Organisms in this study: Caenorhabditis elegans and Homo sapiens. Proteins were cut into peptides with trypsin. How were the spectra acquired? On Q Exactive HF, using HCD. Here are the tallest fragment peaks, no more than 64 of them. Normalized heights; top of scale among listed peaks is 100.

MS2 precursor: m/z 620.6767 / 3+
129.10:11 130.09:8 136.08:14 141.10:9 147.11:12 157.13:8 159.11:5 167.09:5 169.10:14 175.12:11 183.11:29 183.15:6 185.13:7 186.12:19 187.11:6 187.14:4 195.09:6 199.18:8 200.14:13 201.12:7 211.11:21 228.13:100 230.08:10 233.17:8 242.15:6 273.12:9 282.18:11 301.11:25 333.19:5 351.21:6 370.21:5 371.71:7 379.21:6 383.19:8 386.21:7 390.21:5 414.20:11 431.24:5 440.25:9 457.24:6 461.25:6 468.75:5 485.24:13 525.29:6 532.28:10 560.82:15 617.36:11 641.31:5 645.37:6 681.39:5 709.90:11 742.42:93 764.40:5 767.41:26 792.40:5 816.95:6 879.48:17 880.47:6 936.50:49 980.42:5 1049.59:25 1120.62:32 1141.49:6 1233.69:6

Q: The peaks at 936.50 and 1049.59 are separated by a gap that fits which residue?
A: Spacing 113.09 -> leucine or isoleucine (L/I), residue mass 113.08.

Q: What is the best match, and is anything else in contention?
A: LNVN[+0.9840]GGAIALGHPLAASGAR
Est. probability: 99%

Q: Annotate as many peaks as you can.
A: internal-AI-28 = 157.13 | internal-GH-28 = 167.09 | y1 = 175.12 | internal-AI = 185.13 | internal-GH = 195.09 | a2 = 200.14 | b2-17 = 211.11 | b2 = 228.13 | internal-N[+0.9840]GG = 230.08 | internal-GAI = 242.15 | internal-PLA = 282.18 | internal-N[+0.9840]GGA = 301.11 | y8^2 = 371.71 | internal-ALGH = 379.21 | y4 = 390.21 | y9-18^2 = 431.24 | internal-PLAAS = 440.25 | y5 = 461.25 | y10^2 = 468.75 | y11^2 = 525.29 | y6 = 532.28 | y12^2 = 560.82 | y13^2 = 617.36 | y7 = 645.37 | y15^2 = 681.39 | y16^2 = 709.90 | y8 = 742.42 | y17^2 = 767.41 | y18^2 = 816.95 | y9 = 879.48 | y10 = 936.50 | y11 = 1049.59 | y12 = 1120.62

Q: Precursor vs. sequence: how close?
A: Using the theoretical m/z of 620.6744, one obtains an error of +3.7 ppm.